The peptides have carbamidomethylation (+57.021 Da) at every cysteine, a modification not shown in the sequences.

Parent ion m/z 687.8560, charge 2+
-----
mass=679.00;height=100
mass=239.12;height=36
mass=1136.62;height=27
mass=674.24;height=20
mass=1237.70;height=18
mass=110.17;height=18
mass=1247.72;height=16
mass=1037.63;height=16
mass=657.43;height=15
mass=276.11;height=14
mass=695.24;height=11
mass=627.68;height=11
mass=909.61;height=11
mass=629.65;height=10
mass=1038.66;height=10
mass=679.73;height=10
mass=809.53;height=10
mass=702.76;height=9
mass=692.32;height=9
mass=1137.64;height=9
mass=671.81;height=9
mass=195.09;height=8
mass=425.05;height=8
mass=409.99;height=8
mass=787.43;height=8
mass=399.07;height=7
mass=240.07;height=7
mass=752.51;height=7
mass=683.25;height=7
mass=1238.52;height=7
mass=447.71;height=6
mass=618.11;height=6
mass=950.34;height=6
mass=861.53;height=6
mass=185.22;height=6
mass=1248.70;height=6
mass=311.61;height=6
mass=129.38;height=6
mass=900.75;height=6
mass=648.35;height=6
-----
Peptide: HTVSFEIGETVR
Confidence: 90%
Alternatives: none
Molecular formula: C60H95N17O20
Backbone bonds with an ion: 5 of 11
Source protein: Transcription termination/antitermination protein NusG (nusG, A0A1S1P0P0)
Organism: Methylorubrum extorquens
Measured neutral mass: 1373.697 Da
Residues the ladder does not order: F5-E6, I7-R12
Ion assignments: 239.12 [b_2], 425.05 [b_4], 657.43 [y_6-17], 674.24 [y_6], 679.00 [precursor-18(2+)], 679.73 [precursor-17(2+)], 683.25 [b_6-18], 950.34 [y_8], 1037.63 [y_9], 1038.66 [y_9+i], 1136.62 [y_10], 1137.64 [y_10+i], 1237.70 [y_11], 1238.52 [y_11+i]

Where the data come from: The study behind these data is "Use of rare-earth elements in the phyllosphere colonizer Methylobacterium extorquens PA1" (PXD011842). The sample was sourced from Methylorubrum extorquens PA1. Digestion: trypsin. Fragmentation: HCD; instrument: Orbitrap Fusion. Fragment tolerance: 0.5 m/z.